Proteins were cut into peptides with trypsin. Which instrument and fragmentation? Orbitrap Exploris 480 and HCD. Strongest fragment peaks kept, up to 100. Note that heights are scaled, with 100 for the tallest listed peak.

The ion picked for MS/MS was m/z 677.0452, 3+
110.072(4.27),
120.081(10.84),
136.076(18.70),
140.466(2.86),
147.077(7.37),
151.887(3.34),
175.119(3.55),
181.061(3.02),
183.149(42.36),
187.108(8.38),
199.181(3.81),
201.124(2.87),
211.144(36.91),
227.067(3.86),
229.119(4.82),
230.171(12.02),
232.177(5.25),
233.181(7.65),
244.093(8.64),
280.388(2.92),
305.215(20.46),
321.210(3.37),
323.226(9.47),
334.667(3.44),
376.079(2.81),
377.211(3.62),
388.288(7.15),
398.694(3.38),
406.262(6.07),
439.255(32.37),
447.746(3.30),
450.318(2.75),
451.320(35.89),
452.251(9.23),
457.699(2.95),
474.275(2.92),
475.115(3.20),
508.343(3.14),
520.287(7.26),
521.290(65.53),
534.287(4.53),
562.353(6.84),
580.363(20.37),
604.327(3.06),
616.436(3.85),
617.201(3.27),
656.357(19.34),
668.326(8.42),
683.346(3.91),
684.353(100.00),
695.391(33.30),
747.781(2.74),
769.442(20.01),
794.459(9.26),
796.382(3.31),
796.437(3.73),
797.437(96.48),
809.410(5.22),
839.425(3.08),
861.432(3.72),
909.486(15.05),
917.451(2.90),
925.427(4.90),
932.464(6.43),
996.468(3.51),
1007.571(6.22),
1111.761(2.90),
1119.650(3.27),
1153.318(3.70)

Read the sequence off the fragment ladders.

A neutral mass of 2028.114 Da follows from the precursor at m/z 677.0452 with charge 3+.

y ions, from the C-terminus, starting at water plus a proton (19.018):
y1 451.320: +432.302 = K(+304.21)
y2 580.363: +129.043 = E
y3 695.391: +115.028 = D
y4 794.459: +99.068 = V
y5 909.486: +115.027 = D
Step from the last y ion to MH+: 1119.64 = a gap (residues unknown)

b ladder as read from the N-terminus, with a proton (1.007) as the base:
b1 406.262: +405.255 = T with the terminal +304.21
b2 521.290: +115.028 = D
b3 684.353: +163.063 = Y
b4 797.437: +113.084 = L/I
b6 1007.571: +210.134 = a mass that would fit L/I + P

Across the two ladders, b 1007.571 to the complement of y 909.486: 113.07 = L/I

The steps fix (+304.21)-TDYL<210.134>LDVDEK(+304.21), where a mass stands for residues that they leave open. Leu and Ile weigh the same, so both are written L.

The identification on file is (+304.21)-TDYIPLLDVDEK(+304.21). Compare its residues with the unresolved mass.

The gap of 210.134 is PL, calculated 210.137.
Its calculated mass is 2028.128 Da, and the precursor gives 2028.114.

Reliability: 99%
Fragment assignments:
- 684.35: b3
- 797.44: b4
- 521.29: b2
- 183.15: int. IP-28
- 211.14: int. IP
- 451.32: y1
- 695.39: y3
- 439.26: int. PLLD
- 305.22: tag ion
- 580.36: y2
- 769.44: a4
- 656.36: a3
- 136.08: Imm-Y
- 909.49: y5
- 794.46: y4
- 562.35: y2-18
- 1007.57: b6
- 406.26: b1
- 229.12: int. LD
- 201.12: int. LD-28